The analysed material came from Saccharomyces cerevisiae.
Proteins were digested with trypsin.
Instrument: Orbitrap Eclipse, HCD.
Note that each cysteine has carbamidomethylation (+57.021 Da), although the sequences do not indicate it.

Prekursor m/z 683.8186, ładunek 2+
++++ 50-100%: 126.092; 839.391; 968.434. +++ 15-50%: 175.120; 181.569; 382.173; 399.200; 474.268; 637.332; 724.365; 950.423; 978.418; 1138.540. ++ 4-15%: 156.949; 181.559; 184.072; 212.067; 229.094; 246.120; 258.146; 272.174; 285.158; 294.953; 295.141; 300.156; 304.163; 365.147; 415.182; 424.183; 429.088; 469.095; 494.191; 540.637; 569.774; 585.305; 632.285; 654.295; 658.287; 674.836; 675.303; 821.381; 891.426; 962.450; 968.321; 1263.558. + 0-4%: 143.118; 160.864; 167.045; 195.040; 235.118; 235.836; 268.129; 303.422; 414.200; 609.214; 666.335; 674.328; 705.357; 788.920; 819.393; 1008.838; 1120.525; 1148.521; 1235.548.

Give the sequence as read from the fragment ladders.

The neutral mass calculated from the precursor m/z 683.8186 and charge 2+ is 1365.623 Da.

y-ion ladder, read starting at the C-terminus, from H2O plus a proton (19.018):
y1 175.120: +156.102 = R
y2 304.163: +129.043 = E
y ion 474.268: +170.105 = a gap (could be A + V, or G + L/I, in either order)
y ion 637.332: +163.064 = Y
y ion 724.365: +87.033 = S
y ion 839.391: +115.026 = D
y ion 968.434: +129.043 = E
y ion 1138.540: +170.106 = a gap (could be A + V, or G + L/I, in either order)
Whole peptide (MH+) minus the last y ion: 228.09 = a gap (could be M + P, or N + N, in either order)

Beginning at a proton (1.007), read the b ions from the N-terminus:
b2 229.094: +228.087 = a gap (could be M + P, or N + N, in either order)
b ion 399.200: +170.106 = a gap (could be A + V, or G + L/I, in either order)

Putting the steps together: [228.087][170.106]EDSY[170.105]ER. This is not a full sequence.

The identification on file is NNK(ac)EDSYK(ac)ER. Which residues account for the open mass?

Gap 228.087 -> NN (228.086)
Gap 170.106 -> K(ac) (170.106)
Gap 170.105 -> K(ac) (170.106)
Its calculated mass is 1365.616 Da, and the precursor gives 1365.623.

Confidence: 90%
Fragment matches: [(126.092, "immonium K(ac)-NH3"), (143.118, "immonium K(ac)"), (175.120, "y1"), (212.067, "b2-NH3"), (229.094, "b2"), (285.158, "internal-NK(ac)"), (300.156, "internal-K(ac)E"), (304.163, "y2"), (382.173, "b3-NH3"), (399.200, "b3"), (414.200, "internal-NK(ac)E"), (415.182, "internal-K(ac)ED"), (474.268, "y3"), (569.774, "y8²⁺"), (637.332, "y4"), (675.303, "precursor-NH3²⁺"), (724.365, "y5"), (821.381, "y6-H2O"), (839.391, "y6"), (950.423, "y7-H2O"), (968.434, "y7"), (1120.525, "y8-H2O"), (1138.540, "y8"), (1235.548, "y9-NH3")]